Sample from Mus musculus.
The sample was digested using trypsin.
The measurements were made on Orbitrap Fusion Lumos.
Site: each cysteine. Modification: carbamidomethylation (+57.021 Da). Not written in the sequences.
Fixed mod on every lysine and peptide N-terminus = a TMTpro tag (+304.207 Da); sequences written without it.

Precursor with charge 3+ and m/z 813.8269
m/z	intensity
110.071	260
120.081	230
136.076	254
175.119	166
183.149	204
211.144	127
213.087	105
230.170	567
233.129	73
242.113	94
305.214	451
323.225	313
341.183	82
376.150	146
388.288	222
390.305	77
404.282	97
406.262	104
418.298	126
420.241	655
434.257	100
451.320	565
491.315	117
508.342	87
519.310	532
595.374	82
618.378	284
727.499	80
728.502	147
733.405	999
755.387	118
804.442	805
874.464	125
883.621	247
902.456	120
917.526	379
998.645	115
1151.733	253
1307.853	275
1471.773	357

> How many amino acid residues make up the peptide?
14 residues in total.

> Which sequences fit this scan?
* DVVDALQSPLVDKK | 0.99

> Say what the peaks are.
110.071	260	none
120.081	230	none
136.076	254	none
175.119	166	none
183.149	204	int(PL-CO)
211.144	127	int(PL)
213.087	105	none
230.170	567	none
233.129	73	none
242.113	94	none
305.214	451	cleaved tag
323.225	313	none
341.183	82	none
376.150	146	none
388.288	222	none
390.305	77	none
404.282	97	none
406.262	104	none
418.298	126	none
420.241	655	b1
434.257	100	none
451.320	565	y1
491.315	117	a2
508.342	87	none
519.310	532	b2
595.374	82	none
618.378	284	b3
727.499	80	none
728.502	147	none
733.405	999	b4
755.387	118	none
804.442	805	b5
874.464	125	none
883.621	247	y2
902.456	120	none
917.526	379	b6
998.645	115	y3
1151.733	253	none
1307.853	275	y6
1471.773	357	none

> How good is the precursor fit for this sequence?
The theoretical m/z is 813.8261, which gives an error of +0.9 ppm.

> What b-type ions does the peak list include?
b1, b2, b3, b4, b5 and b6.

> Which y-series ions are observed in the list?
y1, y2, y3 and y6.

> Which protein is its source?
Acyl-coenzyme A thioesterase 1 (Acot1, O55137), residues 291 to 304.